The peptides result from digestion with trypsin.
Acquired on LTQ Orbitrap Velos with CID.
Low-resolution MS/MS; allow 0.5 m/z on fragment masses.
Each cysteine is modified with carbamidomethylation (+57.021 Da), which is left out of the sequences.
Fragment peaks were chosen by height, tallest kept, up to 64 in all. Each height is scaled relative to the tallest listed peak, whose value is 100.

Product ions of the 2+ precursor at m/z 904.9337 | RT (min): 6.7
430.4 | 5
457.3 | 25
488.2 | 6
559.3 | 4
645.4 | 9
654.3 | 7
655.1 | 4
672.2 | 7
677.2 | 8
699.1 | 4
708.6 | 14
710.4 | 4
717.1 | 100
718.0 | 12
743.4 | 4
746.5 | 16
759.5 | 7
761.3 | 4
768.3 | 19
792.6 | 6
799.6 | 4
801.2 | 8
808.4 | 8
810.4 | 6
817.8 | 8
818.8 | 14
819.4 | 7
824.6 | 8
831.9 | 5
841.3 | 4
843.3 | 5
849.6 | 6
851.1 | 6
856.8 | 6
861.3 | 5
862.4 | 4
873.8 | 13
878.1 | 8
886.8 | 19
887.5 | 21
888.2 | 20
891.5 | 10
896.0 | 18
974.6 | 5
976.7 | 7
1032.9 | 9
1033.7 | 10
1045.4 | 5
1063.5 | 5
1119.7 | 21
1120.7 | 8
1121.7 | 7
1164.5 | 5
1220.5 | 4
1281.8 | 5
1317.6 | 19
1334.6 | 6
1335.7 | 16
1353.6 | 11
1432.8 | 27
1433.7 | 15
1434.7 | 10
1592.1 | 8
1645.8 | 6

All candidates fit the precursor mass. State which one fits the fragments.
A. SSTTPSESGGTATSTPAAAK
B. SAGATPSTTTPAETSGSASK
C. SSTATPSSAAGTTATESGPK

Option A: SSTTPSESGGTATSTPAAAK. The counts of b and y ions that match are 15 for A, 1 for B and 4 for C.

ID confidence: 99%
Fragment ions: y5+ = 457.3, y7+ = 645.4, y8+ = 746.5, y13+ = 1119.7, y15+ = 1335.7, y16+ = 1432.8, y16++ = 717.1, b10+ = 891.5, b12+ = 1063.5, b13+ = 1164.5, y15-H2O+ = 1317.6, b8-H2O+ = 759.5, b11-H2O+ = 974.6, b12-H2O+ = 1045.4, b15-H2O+ = 1334.6, b19-NH3+ = 1645.8, p-H2O++ = 896.0, y13+ 13C = 1120.7, y16+ 13C = 1433.7